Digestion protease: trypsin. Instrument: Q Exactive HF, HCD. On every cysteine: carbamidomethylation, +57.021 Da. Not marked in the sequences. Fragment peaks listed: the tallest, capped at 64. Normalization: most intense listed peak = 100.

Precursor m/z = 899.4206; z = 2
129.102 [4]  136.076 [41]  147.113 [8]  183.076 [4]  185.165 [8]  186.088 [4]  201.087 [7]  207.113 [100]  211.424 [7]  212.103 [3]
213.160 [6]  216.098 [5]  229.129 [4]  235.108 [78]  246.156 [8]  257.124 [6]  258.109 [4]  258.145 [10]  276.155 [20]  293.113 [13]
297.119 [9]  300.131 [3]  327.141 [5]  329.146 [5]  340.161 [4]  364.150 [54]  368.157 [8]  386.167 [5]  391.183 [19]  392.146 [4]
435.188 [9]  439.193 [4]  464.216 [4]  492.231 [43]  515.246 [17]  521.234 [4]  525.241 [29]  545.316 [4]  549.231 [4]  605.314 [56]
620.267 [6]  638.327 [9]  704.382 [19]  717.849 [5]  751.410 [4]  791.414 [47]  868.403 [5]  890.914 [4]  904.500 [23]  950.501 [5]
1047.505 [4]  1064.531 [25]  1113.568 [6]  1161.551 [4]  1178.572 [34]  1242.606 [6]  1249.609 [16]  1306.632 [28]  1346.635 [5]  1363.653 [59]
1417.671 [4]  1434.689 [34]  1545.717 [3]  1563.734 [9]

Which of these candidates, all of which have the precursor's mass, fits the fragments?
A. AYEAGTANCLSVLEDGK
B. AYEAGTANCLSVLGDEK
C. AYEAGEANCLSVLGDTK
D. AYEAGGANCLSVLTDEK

D. Count the b and y ions that match: 9 for A, 11 for B, 9 for C and 20 for D.

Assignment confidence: very strong, 99%
Interpreted peaks:
129.102 → y1-H2O
136.076 → imm Y
147.113 → y1
183.076 → EA-H2O internal
185.165 → VL-CO internal
186.088 → AN internal
201.087 → EA internal
207.113 → a2
213.160 → VL internal
235.108 → b2
257.124 → AGGA internal
258.109 → EAG internal
258.145 → y2-H2O
276.155 → y2
293.113 → YE internal
300.131 → GGAN internal
364.150 → b3
391.183 → y3
435.188 → b4
492.231 → y4
521.234 → a6
549.231 → b6
605.314 → y5
620.267 → b7
704.382 → y6
717.849 → y14++
791.414 → y7
890.914 → precursor-NH3++
904.500 → y8
1047.505 → y9-NH3
1064.531 → y9
1161.551 → y10-NH3
1178.572 → y10
1249.609 → y11
1346.635 → y13-NH3
1363.653 → y13
1417.671 → y14-NH3
1434.689 → y14
1545.717 → y15-H2O
1563.734 → y15